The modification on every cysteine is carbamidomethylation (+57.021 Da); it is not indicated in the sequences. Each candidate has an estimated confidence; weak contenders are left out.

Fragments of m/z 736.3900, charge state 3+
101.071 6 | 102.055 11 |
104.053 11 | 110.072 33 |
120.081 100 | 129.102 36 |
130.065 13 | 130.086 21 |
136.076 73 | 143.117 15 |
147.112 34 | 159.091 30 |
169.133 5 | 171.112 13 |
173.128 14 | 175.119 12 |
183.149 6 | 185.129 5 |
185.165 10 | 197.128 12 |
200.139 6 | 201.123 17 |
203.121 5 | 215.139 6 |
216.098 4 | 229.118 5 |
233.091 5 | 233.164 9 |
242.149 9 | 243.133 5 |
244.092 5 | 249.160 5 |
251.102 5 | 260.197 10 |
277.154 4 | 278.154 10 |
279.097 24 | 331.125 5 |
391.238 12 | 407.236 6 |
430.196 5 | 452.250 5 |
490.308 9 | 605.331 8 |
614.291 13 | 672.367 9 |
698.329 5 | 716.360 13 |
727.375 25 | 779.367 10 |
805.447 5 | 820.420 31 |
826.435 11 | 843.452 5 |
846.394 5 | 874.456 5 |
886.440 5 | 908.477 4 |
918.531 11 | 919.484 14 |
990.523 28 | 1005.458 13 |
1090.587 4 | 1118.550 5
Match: YDLPPYAANIVAVSQDVLMK, probability 90%
Molecular formula: C101H159N23O30S; Precursor error: +6.2 ppm; Protein: Importin-13 (IPO13, O94829); Position in protein: 560-579; Organism: Homo sapiens; Residues the ladder does not order: Y1-D2, P4-N9, S14-Q15
Assignments: 147.112: y1, 278.154: y2, 391.238: y3, 490.308: y4, 605.331: y5, 820.420: y7, 919.484: y8, 990.523: y9, 908.477: y17++, 279.097: b2, 1005.458: b9, 1118.550: b10, 129.102: y1-H2O, 130.086: y1-NH3, 716.360: y6-NH3, 251.102: a2, 331.125: internal SQD, 430.196: internal VSQD, 614.291: internal PPYAAN, 101.071: Imm-Q, 104.053: Imm-M, 136.076: Imm-Y

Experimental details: Sample: Homo sapiens. Sample details: material: ejaculated spermatozoa. The digestion used trypsin. Fragment ions were generated by HCD.